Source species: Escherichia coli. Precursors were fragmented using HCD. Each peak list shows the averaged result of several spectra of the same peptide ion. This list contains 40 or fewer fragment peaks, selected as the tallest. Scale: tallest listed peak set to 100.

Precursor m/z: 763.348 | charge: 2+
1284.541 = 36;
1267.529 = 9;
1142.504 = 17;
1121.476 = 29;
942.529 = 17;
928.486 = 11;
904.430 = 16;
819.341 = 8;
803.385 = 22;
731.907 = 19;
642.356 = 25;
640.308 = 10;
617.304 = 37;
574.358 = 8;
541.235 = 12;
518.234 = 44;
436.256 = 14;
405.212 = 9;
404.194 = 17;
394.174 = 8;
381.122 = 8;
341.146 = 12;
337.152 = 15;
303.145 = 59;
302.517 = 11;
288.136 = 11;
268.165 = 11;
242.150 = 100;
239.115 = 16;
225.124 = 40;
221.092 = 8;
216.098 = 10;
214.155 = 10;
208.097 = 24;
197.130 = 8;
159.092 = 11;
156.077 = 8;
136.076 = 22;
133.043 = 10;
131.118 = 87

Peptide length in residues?
It contains 12 residues.

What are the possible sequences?
LQYGC(cam)TWVNTHF, 99%

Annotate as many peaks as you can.
b(2)+	242.150
y(2)+	303.145
y(4)+	518.234
b(2)-NH3+	225.124
y(5)+	617.304
y(10)+	1284.541
y(9)+	1121.476
y(6)+	803.385
immonium Y	136.076
y(3)+	404.194
int TH	239.115
y(7)+	904.430
int TW	288.136
immonium W	159.092
immonium C(cam)	133.043
int NT	216.098
a(2)+	214.155
b(3)+	405.212
y(10)-NH3+	1267.529
int YGC(cam)	381.122
int YG	221.092

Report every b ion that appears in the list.
b2 and b3.